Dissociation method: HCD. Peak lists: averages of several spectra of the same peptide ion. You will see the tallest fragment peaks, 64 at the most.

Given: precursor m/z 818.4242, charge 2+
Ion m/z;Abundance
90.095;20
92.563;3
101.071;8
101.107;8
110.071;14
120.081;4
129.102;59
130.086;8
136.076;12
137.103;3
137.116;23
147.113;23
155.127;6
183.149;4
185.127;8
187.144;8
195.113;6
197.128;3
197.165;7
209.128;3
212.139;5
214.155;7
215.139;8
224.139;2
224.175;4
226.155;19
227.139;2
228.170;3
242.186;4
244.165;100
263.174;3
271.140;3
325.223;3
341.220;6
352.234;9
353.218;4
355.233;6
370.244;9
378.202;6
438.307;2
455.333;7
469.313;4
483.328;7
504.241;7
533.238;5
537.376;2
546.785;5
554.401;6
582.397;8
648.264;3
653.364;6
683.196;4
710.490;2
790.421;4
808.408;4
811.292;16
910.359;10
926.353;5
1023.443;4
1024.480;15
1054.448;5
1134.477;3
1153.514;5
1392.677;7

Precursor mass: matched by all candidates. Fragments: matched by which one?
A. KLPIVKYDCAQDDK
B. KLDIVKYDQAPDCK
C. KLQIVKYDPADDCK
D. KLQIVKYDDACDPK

Chosen: D (KLQIVKYDDACDPK). Matches (b and y ions) = 2 for A, 3 for B, 10 for C and 13 for D.

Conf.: confident
Labelled peaks:
y_1 +K: 147.113
y_2 +P: 244.165
y_5 +ACD: 533.238
y_6 +D: 648.264
y_8 +YD: 926.353
y_9 +K: 1054.448
y_10 +V: 1153.514
b_2 +KL: 242.186
b_3 +Q: 370.244
b_4 +I: 483.328
b_5 +V: 582.397
b_6 +K: 710.490
b_12: 1392.677
y_1-H2O: 129.102
y_1-NH3: 130.086
y_2-H2O: 226.155
y_2-NH3: 227.139
b_2-H2O: 224.175
b_3-H2O: 352.234
b_3-NH3: 353.218
a_1: 101.107
a_4: 455.333
a_5: 554.401
internal QIV: 341.220
internal LQI: 355.233
internal QIVK: 469.313
Q immonium: 101.071
Y immonium: 136.076